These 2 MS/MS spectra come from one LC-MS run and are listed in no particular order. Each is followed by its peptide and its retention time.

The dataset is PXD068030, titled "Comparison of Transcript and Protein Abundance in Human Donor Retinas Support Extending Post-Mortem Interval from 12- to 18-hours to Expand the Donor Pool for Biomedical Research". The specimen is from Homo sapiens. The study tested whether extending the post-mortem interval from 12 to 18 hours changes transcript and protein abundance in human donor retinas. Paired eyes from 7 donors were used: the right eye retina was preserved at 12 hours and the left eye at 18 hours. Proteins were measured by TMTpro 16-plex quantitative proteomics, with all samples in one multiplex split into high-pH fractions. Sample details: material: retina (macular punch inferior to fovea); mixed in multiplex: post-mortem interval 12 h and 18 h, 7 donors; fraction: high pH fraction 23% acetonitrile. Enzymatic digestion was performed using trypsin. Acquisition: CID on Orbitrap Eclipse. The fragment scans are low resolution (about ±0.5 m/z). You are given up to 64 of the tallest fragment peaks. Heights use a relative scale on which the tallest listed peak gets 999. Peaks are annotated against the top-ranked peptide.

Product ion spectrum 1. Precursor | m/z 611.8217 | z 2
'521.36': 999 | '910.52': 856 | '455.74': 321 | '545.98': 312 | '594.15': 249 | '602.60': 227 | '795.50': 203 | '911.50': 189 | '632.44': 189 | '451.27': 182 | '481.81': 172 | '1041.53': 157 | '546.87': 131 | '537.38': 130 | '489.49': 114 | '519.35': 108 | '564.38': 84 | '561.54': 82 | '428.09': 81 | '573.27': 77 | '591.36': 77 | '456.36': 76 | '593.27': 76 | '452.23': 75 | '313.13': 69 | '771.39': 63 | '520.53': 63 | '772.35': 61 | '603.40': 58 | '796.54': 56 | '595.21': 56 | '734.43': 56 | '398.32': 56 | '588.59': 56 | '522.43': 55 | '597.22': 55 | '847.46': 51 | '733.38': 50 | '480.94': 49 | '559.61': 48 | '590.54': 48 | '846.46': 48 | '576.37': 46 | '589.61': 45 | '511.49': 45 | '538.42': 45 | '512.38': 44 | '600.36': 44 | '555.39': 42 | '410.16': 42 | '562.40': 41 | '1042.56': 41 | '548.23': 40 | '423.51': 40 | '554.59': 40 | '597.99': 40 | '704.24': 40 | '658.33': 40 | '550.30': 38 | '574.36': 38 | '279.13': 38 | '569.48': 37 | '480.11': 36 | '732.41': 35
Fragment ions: y2 +MY at 313.13; y3 +D at 428.09; y5 +LY at 704.24; b2 +[+304.2071]-TI at 519.35; b3 +L at 632.44; b4 +Y at 795.50; b5 +D at 910.52; b6 +M at 1041.53; y3-H2O at 410.16; y4-H2O at 573.27; parent-H2O(2+) at 602.60; y4-H2O M+1 at 574.36; b4 M+1 at 796.54; b5 M+1 at 911.50; b6 M+1 at 1042.56
Candidates, best first:
  [+304.2071]-TILYDMY (almost certain)
Elution time: 82.7 minutes

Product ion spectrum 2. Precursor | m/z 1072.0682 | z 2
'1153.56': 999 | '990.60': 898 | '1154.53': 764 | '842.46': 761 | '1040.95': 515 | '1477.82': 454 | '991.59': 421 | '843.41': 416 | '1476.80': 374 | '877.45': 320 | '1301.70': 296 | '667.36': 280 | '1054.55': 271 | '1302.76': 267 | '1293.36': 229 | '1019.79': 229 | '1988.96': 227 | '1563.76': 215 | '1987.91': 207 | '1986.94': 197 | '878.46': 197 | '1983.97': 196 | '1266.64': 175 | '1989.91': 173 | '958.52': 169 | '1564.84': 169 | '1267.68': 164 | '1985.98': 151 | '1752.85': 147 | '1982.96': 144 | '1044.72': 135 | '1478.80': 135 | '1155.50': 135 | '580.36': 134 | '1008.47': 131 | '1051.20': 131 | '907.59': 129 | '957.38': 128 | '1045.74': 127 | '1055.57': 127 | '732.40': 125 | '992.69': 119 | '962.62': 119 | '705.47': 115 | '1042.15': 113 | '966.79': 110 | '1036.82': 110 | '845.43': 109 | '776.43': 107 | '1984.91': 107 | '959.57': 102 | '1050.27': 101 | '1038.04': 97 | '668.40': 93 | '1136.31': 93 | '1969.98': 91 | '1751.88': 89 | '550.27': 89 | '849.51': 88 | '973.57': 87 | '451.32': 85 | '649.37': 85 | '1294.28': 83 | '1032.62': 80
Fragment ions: y4 at 550.27; y6 +YE at 842.46; y7 +D at 957.38; y9 +PV at 1153.56; y10 +L at 1266.64; y12 +PL at 1476.80; y13 +S at 1563.76; y15 +ST at 1751.88; b3 +[+304.2071]-SST at 580.36; b4 +S at 667.36; b6 +PL at 877.45; b7 +L at 990.60; b10 +PVD at 1301.70; b4-H2O at 649.37; b7-NH3 at 973.57; a2 at 451.32; a6 at 849.51; a7 at 962.62; b4 M+1 at 668.40; y6 M+1 at 843.41; b6 M+1 at 878.46; b7 M+1 at 991.59; y9 M+1 at 1154.53; y10 M+1 at 1267.68; b10 M+1 at 1302.76; y13 M+1 at 1564.84
Candidates, best first:
  [+304.2071]-SSTSPLLPVDYEEFVR (almost certain)
Elution time: 83.0 minutes